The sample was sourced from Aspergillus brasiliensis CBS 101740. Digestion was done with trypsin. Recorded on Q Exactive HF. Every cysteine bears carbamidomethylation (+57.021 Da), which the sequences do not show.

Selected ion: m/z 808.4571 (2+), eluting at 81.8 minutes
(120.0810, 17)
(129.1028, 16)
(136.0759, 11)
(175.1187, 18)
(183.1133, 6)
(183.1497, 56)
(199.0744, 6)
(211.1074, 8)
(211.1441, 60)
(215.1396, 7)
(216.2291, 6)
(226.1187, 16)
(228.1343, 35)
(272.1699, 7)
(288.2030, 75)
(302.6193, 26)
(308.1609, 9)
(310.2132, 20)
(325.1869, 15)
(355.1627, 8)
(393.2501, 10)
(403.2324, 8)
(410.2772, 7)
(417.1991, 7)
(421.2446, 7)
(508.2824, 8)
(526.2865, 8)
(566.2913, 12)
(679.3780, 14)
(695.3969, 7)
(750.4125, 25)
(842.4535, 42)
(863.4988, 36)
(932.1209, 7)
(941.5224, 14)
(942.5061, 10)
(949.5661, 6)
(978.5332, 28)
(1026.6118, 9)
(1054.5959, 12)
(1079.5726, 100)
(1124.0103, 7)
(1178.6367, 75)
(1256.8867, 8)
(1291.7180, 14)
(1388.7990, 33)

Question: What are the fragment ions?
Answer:
  175.1187 y1+
  288.2030 y2+
  403.2324 y3+
  566.2913 y4+
  679.3780 y5+
  750.4125 y6+
  863.4988 y7+
  978.5332 y8+
  1079.5726 y9+
  1178.6367 y10+
  1291.7180 y11+
  228.1343 b2+
  325.1869 b3+
  211.1074 b2-NH3+
  308.1609 b3-NH3+
  421.2446 b4-NH3+
  183.1497 PL-CO internal
  211.1441 PL internal
  310.2132 PLV internal
  526.2865 PLVTD internal
  136.0759 imm. Y

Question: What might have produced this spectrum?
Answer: LNPLVTDLALYDIR, probability 99%

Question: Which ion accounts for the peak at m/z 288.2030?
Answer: The ion y2+ gives the peak at m/z 288.2030; it corresponds to the last 2 residues (IR), charge 1+.